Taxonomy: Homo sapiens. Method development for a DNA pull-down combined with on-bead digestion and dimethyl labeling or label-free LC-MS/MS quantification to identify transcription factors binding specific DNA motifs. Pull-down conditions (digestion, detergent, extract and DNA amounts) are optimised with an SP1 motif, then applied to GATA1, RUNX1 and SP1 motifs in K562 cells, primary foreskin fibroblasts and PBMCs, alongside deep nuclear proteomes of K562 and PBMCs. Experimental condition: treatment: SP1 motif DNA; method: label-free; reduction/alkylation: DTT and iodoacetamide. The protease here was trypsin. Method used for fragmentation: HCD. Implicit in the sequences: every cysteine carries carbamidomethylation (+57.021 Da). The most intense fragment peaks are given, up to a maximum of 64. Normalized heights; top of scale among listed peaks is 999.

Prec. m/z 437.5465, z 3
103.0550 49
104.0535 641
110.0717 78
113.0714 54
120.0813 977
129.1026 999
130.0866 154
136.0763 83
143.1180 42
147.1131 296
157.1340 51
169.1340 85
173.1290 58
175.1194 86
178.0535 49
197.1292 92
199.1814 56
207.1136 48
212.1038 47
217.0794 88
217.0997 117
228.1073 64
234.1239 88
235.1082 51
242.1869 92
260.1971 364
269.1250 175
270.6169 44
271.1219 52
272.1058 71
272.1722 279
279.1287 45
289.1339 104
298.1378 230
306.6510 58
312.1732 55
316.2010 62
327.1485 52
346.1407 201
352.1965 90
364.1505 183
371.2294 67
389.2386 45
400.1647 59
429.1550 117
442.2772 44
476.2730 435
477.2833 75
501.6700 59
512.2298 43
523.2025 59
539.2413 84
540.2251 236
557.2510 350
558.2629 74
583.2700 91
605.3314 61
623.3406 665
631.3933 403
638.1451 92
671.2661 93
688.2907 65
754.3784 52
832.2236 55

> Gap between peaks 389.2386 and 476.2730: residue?
The match is serine (S): gap 87.0344, residue mass 87.0320.

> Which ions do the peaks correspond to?
y1 +K at 147.1131, y2 +I at 260.1971, y3 +E at 389.2386, y4 +S at 476.2730, y5 +F at 623.3406, y5++ at 312.1732, y6 +M at 754.3784, b2 +KC at 289.1339, b5 +PNG at 557.2510, b5++ at 279.1287, b6 +M at 688.2907, y1-H2O at 129.1026, y1-NH3 at 130.0866, y2-H2O at 242.1869, y3-H2O at 371.2294, y5-H2O at 605.3314, b2-H2O at 271.1219, b2-NH3 at 272.1058, b5-H2O at 539.2413, b5-NH3 at 540.2251, b5-NH3++ at 270.6169, b6-NH3 at 671.2661, internal FS-CO at 207.1136, internal PN at 212.1038, internal FS-H2O at 217.0997, internal FS at 235.1082, internal PNG at 269.1250, internal FSE-H2O at 346.1407, internal FSE at 364.1505, internal PNGM at 400.1647, internal CPNG at 429.1550, imm M at 104.0535, imm F at 120.0813

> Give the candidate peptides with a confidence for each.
{"KCPNGMFSEIK": 0.99}

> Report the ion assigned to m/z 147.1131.
m/z 147.1131, ion y1, the last residue (K), charge 1+.